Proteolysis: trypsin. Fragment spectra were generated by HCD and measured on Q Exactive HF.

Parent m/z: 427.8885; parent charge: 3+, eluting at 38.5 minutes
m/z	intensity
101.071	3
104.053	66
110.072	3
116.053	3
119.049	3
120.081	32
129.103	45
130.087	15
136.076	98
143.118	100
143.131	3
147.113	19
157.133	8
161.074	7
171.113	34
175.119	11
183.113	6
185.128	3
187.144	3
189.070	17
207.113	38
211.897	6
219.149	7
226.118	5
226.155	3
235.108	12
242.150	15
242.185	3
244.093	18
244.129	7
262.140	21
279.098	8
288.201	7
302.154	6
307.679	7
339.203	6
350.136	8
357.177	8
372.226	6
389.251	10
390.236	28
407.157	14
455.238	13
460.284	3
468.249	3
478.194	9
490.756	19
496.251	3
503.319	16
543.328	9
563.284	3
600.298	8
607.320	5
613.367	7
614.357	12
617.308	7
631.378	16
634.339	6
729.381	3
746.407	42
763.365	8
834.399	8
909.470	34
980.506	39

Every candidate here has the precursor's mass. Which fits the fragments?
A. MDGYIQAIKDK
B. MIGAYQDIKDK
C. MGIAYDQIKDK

MGIAYDQIKDK (C). The b and y ion matches total 4 for A, 10 for B and 12 for C.

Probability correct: 99%
Assigned peaks: 147.113 y1; 262.140 y2; 390.236 y3; 503.319 y4; 631.378 y5; 746.407 y6; 909.470 y7; 455.238 y7++; 980.506 y8; 490.756 y8++; 189.070 b2; 302.154 b3; 129.103 y1-H2O; 130.087 y1-NH3; 244.129 y2-H2O; 372.226 y3-H2O; 613.367 y5-H2O; 614.357 y5-NH3; 307.679 y5-NH3++; 729.381 y6-NH3; 161.074 a2; 143.118 int. GI-CO; 157.133 int. IA-CO; 171.113 int. GI; 185.128 int. IA; 207.113 int. AY-CO; 235.108 int. AY; 242.150 int. QI; 242.185 int. IK; 244.093 int. DQ; 279.098 int. YD; 350.136 int. AYD; 357.177 int. DQI; 407.157 int. YDQ; 478.194 int. AYDQ; 101.071 imm. Q; 104.053 imm. M; 136.076 imm. Y